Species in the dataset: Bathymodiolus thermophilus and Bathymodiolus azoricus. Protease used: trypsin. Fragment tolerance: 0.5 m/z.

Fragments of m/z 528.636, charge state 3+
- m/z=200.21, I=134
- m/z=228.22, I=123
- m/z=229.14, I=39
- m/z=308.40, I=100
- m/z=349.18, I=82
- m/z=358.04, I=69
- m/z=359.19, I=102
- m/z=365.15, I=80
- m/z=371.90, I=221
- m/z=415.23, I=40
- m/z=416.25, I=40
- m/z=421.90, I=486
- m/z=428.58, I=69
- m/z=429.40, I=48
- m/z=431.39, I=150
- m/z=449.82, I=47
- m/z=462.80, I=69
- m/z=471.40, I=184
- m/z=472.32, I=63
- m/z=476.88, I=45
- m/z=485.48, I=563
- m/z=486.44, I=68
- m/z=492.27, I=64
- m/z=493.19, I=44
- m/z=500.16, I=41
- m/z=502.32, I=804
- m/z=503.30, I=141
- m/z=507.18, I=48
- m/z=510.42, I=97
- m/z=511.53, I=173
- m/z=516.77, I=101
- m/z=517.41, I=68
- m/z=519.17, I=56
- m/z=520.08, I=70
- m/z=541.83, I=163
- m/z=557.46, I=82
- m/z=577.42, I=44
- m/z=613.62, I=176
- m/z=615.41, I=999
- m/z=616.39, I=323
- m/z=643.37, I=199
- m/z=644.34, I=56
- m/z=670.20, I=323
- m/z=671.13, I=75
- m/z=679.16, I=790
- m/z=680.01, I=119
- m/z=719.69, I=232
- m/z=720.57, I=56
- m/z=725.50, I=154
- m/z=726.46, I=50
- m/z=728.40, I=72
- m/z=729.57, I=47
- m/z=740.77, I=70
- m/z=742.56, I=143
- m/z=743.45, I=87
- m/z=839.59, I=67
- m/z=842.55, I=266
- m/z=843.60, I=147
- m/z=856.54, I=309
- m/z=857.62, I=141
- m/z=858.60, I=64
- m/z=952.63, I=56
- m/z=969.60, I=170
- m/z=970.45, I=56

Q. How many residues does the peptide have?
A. The peptide is 15 residues long.

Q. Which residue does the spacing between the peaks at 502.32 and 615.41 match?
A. Gap of 113.09 observed, consistent with residue mass 113.08 for leucine or isoleucine (L/I).

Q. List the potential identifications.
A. NLMLNGVNILANAVK
Confidence: 99%

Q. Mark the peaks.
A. y4 = 431.39, y5 = 502.32, y6 = 615.41, y6^2+ = 308.40, y7 = 728.40, y7^2+ = 365.15, y8 = 842.55, y8^2+ = 421.90, y9^2+ = 471.40, y12^2+ = 613.62, y13^2+ = 679.16, b2 = 228.22, b3 = 359.19, b6 = 643.37, b7 = 742.56, b7^2+ = 371.90, b8 = 856.54, b9 = 969.60, b9^2+ = 485.48, b10^2+ = 541.83, b11^2+ = 577.42, b13^2+ = 670.20, b14^2+ = 719.69, a2 = 200.21, y5 isotope = 503.30, y6 isotope = 616.39, b6 isotope = 644.34, b7 isotope = 743.45, y8 isotope = 843.60, b8 isotope = 857.62, b9 isotope = 970.45

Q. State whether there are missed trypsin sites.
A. Zero missed sites.